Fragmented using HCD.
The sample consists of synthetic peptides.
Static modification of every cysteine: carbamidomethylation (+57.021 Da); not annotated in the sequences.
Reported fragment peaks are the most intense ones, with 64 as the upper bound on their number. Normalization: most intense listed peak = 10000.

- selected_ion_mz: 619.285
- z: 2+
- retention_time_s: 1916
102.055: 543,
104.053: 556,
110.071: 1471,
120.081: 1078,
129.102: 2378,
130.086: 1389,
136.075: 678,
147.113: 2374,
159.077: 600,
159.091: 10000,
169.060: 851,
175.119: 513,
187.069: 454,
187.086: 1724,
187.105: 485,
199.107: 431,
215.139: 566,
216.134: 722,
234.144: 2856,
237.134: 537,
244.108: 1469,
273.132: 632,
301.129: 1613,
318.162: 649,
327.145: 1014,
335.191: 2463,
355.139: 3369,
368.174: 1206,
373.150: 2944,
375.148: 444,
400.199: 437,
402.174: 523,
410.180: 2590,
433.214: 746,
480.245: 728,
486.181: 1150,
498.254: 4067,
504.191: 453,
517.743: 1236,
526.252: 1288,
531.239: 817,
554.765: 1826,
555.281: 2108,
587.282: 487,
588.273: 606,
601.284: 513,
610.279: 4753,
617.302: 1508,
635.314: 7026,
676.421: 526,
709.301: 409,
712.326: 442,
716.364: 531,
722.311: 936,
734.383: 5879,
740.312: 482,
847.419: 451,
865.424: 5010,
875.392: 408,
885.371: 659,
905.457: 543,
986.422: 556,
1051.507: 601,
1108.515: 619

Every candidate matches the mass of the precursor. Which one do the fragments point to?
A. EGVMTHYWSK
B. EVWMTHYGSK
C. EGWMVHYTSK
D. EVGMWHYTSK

Choose C, EGWMVHYTSK. Matched b and y ion counts: 7 for A, 4 for B, 17 for C and 9 for D.

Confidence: secure, 99%
Labelled peaks: imm W 159.091, y5 635.314, y6 734.383, y7 865.424, precursor-H2O^2 610.279, y4 498.254, b3-H2O 355.139, b3 373.150, y2 234.144, y3 335.191, y1-H2O 129.102, y1 147.113, y9^2 554.765, int. HY 301.129, y5-H2O 617.302, imm H 110.071, int. GW 244.108, y1-NH3 130.086, y8^2 526.252, y8-NH3^2 517.743, int. MVH 368.174, b4-H2O 486.181, b6-H2O 722.311, b2-H2O 169.060, int. MVHY 531.239, y7^2 433.214, y4-H2O 480.245, y2-H2O 216.134, imm Y 136.075, b7-H2O 885.371, y5^2 318.162, int. HY-CO 273.132, y9 1108.515, y8 1051.507, a2 159.077, b8-H2O 986.422, imm M 104.053, a1 102.055, int. VH 237.134, y6-H2O 716.364, int. HYT 402.174, b6 740.312, b2 187.069, b4 504.191, y7-H2O 847.419, int. GWM 375.148, a6 712.326, int. VHY 400.199